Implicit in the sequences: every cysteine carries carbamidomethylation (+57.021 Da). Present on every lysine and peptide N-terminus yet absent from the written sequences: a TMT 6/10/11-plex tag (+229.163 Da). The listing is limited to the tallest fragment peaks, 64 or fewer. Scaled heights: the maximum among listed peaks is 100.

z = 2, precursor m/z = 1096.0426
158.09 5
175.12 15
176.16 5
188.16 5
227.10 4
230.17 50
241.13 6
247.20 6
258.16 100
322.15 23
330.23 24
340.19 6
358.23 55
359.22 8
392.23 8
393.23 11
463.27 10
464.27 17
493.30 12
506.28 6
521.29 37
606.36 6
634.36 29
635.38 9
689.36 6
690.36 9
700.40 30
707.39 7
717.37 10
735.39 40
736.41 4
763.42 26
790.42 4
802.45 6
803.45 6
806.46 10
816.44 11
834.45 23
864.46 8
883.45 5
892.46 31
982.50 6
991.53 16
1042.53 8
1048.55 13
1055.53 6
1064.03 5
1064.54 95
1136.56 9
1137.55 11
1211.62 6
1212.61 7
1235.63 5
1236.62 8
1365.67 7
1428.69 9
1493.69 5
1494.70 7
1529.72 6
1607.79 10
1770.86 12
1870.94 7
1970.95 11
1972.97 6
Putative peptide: QYLEEVGYTDTILDM(ox)R [high, 99%]
Molecular formula: C93[13C]4H152N21[15N]O33S | Calculated monoisotopic mass: 2190.0717 Da | Error: -0.5 ppm | Share of listed intensity explained: 49% | Neutral mass: 2190.071 Da | Order not fixed by the main ion series: L3-E4, T9-D14
Labelled peaks:
175.12 → y1+
322.15 → y2+
358.23 → b1+
521.29 → b2+
763.42 → b4+
892.46 → b5+
991.53 → b6+
1048.55 → b7+
1211.62 → b8+
158.09 → y1-NH3+
258.16 → y2-CH4SO+
700.40 → y6-CH4SO+
1136.56 → y10-CH4SO+
330.23 → a1+
493.30 → a2+
864.46 → a5+
230.17 → cleaved tag
1137.55 → y10-CH4SO+ isotope
1212.61 → b8+ isotope

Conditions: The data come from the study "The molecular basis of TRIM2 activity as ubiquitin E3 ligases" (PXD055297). The study's record names Homo sapiens and Mus musculus. The sample: method: TMT isobaric labelling, high pH reversed-phase fractionation, nanoLC-MS/MS DDA; fraction: fraction 10. Proteolysis: trypsin. Fragmentation was done with HCD.